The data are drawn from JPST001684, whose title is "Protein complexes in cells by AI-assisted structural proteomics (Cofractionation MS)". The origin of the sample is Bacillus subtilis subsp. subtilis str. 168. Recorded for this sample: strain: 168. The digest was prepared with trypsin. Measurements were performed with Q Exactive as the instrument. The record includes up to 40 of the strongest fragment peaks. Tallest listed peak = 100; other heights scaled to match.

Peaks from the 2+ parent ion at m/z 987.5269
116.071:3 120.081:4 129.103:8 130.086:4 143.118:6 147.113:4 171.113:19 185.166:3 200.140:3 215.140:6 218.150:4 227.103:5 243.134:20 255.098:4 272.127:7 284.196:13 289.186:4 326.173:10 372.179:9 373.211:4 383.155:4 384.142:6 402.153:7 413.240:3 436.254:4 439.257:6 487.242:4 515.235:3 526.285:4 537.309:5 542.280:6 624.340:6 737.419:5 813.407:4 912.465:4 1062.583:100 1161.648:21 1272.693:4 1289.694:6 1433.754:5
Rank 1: AVLEEE[Methyl]QVPEVLSTFAAK 85%
Error: +1.8 ppm; Share of listed intensity explained: 90%; Backbone bonds with an ion: 14 of 17; Neutral mass: 1973.039 Da; Order not shown by the fragments: A1-V2, P9-V11
Peaks accounted for:
* 147.11 = y1
* 218.15 = y2
* 289.19 = y3
* 436.25 = y4
* 537.31 = y5
* 624.34 = y6
* 737.42 = y7
* 1062.58 = y10
* 1161.65 = y11
* 1289.69 = y12
* 171.11 = b2
* 284.20 = b3
* 413.24 = b4
* 542.28 = b5
* 813.41 = b7
* 912.47 = b8
* 129.10 = y1-H2O
* 130.09 = y1-NH3
* 200.14 = y2-H2O
* 1272.69 = y12-NH3
* 143.12 = a2
* 215.14 = internal LE-CO
* 227.10 = internal PE
* 243.13 = internal LE
* 326.17 = internal VPE
* 372.18 = internal LEE
* 384.14 = internal EEE[Methyl]-H2O
* 402.15 = internal EEE[Methyl]
* 439.26 = internal PEVL
* 515.24 = internal LEEE[Methyl]
* 526.29 = internal PEVLS
* 120.08 = imm. F